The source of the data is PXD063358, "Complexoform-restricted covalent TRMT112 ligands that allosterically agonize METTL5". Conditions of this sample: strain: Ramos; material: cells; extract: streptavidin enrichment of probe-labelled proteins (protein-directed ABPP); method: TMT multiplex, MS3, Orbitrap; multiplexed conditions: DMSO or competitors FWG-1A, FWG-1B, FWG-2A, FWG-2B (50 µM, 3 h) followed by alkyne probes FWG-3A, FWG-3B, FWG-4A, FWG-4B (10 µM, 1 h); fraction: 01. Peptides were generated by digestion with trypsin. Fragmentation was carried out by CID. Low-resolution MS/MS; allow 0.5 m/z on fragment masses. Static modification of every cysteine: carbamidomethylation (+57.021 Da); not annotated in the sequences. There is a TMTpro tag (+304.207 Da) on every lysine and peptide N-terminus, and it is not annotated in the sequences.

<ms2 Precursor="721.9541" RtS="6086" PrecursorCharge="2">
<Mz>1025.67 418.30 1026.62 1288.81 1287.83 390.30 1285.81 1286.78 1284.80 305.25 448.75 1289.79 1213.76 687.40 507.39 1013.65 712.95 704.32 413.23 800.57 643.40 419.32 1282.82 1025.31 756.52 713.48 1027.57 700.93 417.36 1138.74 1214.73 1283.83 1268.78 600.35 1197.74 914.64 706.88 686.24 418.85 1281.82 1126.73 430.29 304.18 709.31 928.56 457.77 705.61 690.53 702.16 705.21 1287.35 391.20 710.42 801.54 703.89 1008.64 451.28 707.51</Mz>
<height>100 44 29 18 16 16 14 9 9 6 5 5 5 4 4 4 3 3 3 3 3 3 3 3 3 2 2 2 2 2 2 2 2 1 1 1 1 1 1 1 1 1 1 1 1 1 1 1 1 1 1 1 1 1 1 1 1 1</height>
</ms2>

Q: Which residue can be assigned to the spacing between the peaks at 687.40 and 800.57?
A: The interval measures 113.17 and matches leucine or isoleucine (L/I), residue mass 113.08.

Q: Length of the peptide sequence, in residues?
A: The peptide has 11 residues.

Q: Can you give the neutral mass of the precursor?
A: Subtract 1.00728 from the m/z and multiply the result by 2: 1441.894 Da.

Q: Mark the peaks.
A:
430.29 → y4
687.40 → y7
800.57 → y8
1025.67 → y10
418.30 → b1
643.40 → b3
756.52 → b4
1013.65 → b7
1126.73 → b8
413.23 → y4-17
390.30 → a1
712.95 → parent-18^2+
801.54 → y8 isotope
1026.62 → y10 isotope

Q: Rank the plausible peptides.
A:
- LPQISAVLAAR, probability 0.99

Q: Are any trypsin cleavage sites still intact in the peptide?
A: None.